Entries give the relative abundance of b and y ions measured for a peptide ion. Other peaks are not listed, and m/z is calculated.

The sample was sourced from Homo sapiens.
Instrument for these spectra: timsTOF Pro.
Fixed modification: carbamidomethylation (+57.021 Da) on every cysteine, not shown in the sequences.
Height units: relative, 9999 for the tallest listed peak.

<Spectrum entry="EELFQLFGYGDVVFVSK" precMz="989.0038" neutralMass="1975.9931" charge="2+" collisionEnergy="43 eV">
<masses>480.282 850.467 647.304 1070.552 372.177 579.350 760.388 678.419 1217.620 519.245 1458.763</masses>
<heights>9999 6010 5883 5688 5361 5361 4968 3269 3137 2614 2484</heights>
<assignment>"y4" "y8" "b5" "y10" "b3" "y5" "b6" "y6" "y11" "b4" "y13"</assignment>
</Spectrum>

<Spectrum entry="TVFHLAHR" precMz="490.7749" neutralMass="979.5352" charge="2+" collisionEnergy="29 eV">
<masses>496.299 383.215 485.251 598.335 780.426 669.372 633.358 879.495</masses>
<heights>9999 4523 3225 1880 1857 1554 835 835</heights>
<assignment>"y4" "y3" "b4" "b5" "y6" "b6" "y5" "y7"</assignment>
</Spectrum>

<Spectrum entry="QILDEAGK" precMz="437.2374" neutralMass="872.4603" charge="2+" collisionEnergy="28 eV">
<masses>519.241 632.325 275.171 404.214 204.134 727.362 745.409 242.150 355.234</masses>
<heights>9999 6127 5224 4404 4111 2627 2042 1750 1644</heights>
<assignment>"y5" "y6" "y3" "y4" "y2" "b7" "y7" "b2" "b3"</assignment>
</Spectrum>

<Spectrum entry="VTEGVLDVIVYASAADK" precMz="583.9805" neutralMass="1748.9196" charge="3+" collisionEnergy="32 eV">
<masses>201.123 387.187 491.246 813.435 725.346 562.283 824.415 714.367 937.499</masses>
<heights>9999 8256 7577 7421 7348 6967 5908 5605 4167</heights>
<assignment>"b2" "b4" "y5" "b8" "y7" "y6" "y8" "b7" "y9"</assignment>
</Spectrum>

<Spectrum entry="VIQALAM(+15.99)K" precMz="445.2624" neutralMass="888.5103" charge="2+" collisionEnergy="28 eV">
<masses>478.269 790.449 365.185 677.365 549.307</masses>
<heights>9999 3596 2856 1871 1280</heights>
<assignment>"y4" "y7" "y3" "y6" "y5"</assignment>
</Spectrum>

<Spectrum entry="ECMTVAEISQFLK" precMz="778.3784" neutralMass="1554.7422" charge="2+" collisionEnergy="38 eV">
<masses>290.081 1034.588 421.121 622.356 1135.636 864.483 935.520</masses>
<heights>9999 8432 7450 7450 5688 4836 3332</heights>
<assignment>"b2" "y9" "b3" "y5" "y10" "y7" "y8"</assignment>
</Spectrum>

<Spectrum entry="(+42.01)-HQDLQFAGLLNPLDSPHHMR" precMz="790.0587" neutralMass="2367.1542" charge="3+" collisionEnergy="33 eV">
<masses>916.965 745.394 743.883 1097.529 779.401 1031.020 882.410</masses>
<heights>9999 9052 7714 6928 6772 5512 5434</heights>
<assignment>"y16^2" "b13^2" "y13^2" "b19^2" "y14^2" "y18^2" "b7"</assignment>
</Spectrum>

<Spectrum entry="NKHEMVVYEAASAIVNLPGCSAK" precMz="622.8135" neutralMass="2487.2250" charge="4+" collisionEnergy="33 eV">
<masses>619.287 565.769 680.322 601.287 838.424 370.181 772.382 739.356 640.287 501.247 732.371 522.234 1130.530 846.414 310.147 465.213 945.482 1201.567 715.840 1058.566 636.806 1001.487</masses>
<heights>9999 4650 3691 3401 3371 3283 3139 2907 2617 2441 2413 2209 2209 2180 2093 2035 2005 1628 1279 1279 1105 988</heights>
<assignment>"y6" "b9^2" "b12^2" "b10^2" "b7" "b6^2" "b14^2" "b6" "b5" "b8^2" "y7" "y5" "b9" "y8" "y6^2" "y4" "y9" "b10" "b13^2" "y10" "b11^2" "b8"</assignment>
</Spectrum>

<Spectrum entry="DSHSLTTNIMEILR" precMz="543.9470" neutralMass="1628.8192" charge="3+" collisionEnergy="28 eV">
<masses>661.370 530.330 401.287 856.380 540.241 774.454 641.289 742.337 969.464 371.672 888.497 427.157 288.203 989.545 331.189 495.276 1229.547 340.125</masses>
<heights>9999 7104 4751 4038 3191 3073 2126 2097 1864 1542 1512 1180 1151 1092 1014 849 781 751</heights>
<assignment>"y5" "y4" "y3" "b8" "b5" "y6" "b6" "b7" "b9" "b7^2" "y7" "b4" "y2" "y8" "y5^2" "y8^2" "b11" "b3"</assignment>
</Spectrum>

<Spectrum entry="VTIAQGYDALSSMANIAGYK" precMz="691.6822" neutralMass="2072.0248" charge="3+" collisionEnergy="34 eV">
<masses>919.452 1041.503 733.388 736.399 665.362 848.415 954.471 513.303 551.319 438.235</masses>
<heights>9999 9442 9164 7870 7592 6850 5834 5649 4536 3332</heights>
<assignment>"b9" "y10" "b7" "y7" "y6" "b8" "y9" "b5" "y5" "y4"</assignment>
</Spectrum>